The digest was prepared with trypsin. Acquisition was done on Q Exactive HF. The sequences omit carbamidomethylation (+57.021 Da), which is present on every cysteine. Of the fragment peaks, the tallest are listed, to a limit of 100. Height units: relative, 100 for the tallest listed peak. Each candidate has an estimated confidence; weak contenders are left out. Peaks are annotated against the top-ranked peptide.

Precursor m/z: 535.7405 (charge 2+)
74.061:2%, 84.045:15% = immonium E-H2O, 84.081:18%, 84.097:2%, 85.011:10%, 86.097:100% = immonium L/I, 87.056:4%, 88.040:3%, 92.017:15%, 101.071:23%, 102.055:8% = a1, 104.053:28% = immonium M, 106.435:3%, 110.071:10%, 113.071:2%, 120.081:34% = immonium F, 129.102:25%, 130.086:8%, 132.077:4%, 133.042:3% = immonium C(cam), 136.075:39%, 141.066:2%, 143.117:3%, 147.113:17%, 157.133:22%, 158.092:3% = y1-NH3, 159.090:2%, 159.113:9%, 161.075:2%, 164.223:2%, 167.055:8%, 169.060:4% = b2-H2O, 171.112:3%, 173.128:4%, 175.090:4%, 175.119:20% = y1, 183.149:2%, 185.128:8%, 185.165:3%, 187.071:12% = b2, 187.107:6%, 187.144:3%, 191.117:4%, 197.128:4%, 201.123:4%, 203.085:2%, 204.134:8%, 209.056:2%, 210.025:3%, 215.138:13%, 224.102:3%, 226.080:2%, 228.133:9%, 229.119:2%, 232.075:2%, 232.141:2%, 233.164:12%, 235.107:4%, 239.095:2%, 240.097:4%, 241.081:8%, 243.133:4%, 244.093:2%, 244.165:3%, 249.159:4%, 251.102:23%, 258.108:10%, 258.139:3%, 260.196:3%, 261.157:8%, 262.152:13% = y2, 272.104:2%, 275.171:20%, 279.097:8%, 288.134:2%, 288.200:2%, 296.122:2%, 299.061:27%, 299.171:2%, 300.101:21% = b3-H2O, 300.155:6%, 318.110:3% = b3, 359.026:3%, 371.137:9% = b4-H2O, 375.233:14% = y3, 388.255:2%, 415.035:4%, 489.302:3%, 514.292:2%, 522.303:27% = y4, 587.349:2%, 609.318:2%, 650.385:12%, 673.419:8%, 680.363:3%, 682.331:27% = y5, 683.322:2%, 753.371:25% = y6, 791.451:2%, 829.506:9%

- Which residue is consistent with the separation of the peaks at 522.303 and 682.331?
  Observed difference: 160.028. Matching residue: cysteine (C) with carbamidomethylation. Residue mass: 160.031.

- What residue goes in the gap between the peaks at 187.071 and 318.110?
  It works out to 131.039, which fits methionine (M) (residue mass 131.040).

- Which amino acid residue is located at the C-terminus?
  That is arginine (R).

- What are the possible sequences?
  EGMACFLSR
Match probability: 99%